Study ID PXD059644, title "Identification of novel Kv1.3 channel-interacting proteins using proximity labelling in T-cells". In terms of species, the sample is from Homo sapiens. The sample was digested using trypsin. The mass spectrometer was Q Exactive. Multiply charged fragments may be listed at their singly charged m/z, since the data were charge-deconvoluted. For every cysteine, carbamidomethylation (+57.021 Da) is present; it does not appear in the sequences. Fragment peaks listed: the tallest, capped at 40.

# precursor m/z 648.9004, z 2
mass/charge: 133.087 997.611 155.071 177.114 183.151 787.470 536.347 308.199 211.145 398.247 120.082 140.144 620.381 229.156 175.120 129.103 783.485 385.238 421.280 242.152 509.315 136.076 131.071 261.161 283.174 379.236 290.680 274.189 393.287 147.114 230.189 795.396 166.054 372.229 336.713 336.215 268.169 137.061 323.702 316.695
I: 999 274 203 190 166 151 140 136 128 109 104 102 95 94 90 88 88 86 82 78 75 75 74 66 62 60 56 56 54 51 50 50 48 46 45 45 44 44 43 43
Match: VSIPLSAIIEVR
Probability: 90%
Modified residues: none; Chemical formula: C59H105N15O17; Calculated monoisotopic mass: 1295.7813 Da; Error: +3.8 ppm; Matched intensity: 16%; Backbone bonds with an ion: 4 of 11; Organism: Homo sapiens; Precursor neutral mass: 1295.786 Da; Order not shown by the fragments: V1-I3, P4-L5, S6-E10
Ions assigned:
y1 +R 175.120
y2 +V 274.189
y7 787.470
y9 +PL 997.611
y7-H2O²⁺ 385.238
b4-H2O 379.236